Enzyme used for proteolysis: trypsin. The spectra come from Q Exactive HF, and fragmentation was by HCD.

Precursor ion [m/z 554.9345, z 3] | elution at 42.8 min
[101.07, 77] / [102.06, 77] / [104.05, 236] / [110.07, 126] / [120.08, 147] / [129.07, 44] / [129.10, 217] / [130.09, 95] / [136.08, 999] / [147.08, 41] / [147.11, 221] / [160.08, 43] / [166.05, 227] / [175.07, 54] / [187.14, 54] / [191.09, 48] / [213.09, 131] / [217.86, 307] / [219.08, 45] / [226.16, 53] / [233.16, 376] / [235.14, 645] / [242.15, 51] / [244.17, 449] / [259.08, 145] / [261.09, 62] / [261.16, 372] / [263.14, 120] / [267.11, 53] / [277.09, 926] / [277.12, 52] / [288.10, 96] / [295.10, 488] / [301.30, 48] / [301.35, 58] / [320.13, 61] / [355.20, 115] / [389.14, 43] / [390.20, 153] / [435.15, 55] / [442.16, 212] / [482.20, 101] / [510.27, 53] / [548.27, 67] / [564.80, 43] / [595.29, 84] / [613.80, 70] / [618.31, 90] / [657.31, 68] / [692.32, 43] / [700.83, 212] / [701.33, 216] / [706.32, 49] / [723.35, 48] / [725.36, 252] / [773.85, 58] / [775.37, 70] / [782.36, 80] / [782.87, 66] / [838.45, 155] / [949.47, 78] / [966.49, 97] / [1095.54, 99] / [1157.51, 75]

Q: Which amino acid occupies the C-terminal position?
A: Lysine, symbol K.

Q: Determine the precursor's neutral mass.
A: The calculation (m/z − 1.00728) × 3 returns 1661.782 Da.

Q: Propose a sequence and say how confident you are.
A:
1) VYSSMEQLSQHEPK - 0.90

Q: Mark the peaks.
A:
147.11 y1
244.17 y2
510.27 y4
725.36 y6
838.45 y7
966.49 y8
1095.54 y9
548.27 y9++
613.80 y10++
657.31 y11++
700.83 y12++
782.36 y13++
263.14 b2
129.10 y1-H2O
130.09 y1-NH3
226.16 y2-H2O
355.20 y3-H2O
949.47 y8-NH3
692.32 y12-NH3++
773.85 y13-NH3++
235.14 a2
147.08 int SS-CO
175.07 int SS
191.09 int SM-CO
219.08 int SM
242.15 int QL
261.09 int ME
267.11 int HE
435.15 int SSME
482.20 int SQHE
101.07 imm(Q)
102.06 imm(E)
104.05 imm(M)
110.07 imm(H)
136.08 imm(Y)
701.33 y12++ isotope

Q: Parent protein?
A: Microtubule-associated serine/threonine-protein kinase 1 (Mast1, Q9R1L5), residues 716 to 729.

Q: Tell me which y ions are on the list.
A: y1, y2, y4, y6, y7, y8, y9, y10, y11, y12 and y13.